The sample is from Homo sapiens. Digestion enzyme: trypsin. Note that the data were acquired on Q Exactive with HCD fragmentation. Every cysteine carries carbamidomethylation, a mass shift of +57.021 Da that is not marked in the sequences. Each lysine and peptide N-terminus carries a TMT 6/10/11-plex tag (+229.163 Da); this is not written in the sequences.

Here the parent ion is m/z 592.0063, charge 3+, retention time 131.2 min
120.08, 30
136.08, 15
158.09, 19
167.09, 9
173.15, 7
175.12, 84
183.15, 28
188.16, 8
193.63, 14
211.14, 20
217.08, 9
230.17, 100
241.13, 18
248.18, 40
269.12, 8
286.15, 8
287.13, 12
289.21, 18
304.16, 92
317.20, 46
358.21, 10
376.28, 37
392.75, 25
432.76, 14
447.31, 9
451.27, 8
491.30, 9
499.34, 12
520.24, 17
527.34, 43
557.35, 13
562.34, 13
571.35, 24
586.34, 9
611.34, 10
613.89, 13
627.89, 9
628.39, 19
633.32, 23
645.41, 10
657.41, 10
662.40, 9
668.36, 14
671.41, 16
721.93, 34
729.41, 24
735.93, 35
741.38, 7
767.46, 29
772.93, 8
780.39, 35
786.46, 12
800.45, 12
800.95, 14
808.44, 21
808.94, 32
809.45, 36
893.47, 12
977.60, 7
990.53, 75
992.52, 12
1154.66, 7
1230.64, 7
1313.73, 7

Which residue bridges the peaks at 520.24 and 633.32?
The interval measures 113.08 and matches leucine or isoleucine (L/I), residue mass 113.08.

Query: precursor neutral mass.
Using (m/z − 1.00728) × 3, the mass is 1772.997 Da.

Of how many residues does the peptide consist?
Peptide length = 13 residues.

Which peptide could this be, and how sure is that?
SPLTRPLFISEER
Conf.: near certain

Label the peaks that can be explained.
- 120.08: imm. F
- 158.09: y1-NH3
- 175.12: y1
- 183.15: internal-PL-CO
- 211.14: internal-PL
- 217.08: internal-SE
- 230.17: whole tag
- 286.15: y2-H2O
- 287.13: y2-NH3
- 289.21: a1
- 304.16: y2
- 317.20: b1
- 358.21: internal-PLF
- 392.75: b5^2
- 432.76: b6-NH3^2
- 499.34: a3
- 520.24: y4
- 527.34: b3
- 562.34: b8-H2O^2
- 571.35: b8^2
- 627.89: b9^2
- 628.39: b4
- 633.32: y5
- 662.40: b10-H2O^2
- 671.41: b10^2
- 729.41: y12^2
- 735.93: b11^2
- 767.46: b5-NH3
- 780.39: y6
- 800.45: b12^2
- 800.95: b12^2 13C
- 893.47: y7
- 977.60: b7-NH3
- 990.53: y8
- 1230.64: y10-NH3

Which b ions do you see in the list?
b1, b3, b4, b5, b8, b9, b10, b11 and b12.

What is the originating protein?
Ras-like protein family member 12 (RASL12, Q9NYN1), residues 190 to 202.

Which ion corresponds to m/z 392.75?
The peak at m/z 392.75 is b5^2: the first 5 residues (SPLTR), charge 2+.

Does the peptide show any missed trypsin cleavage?
There are none.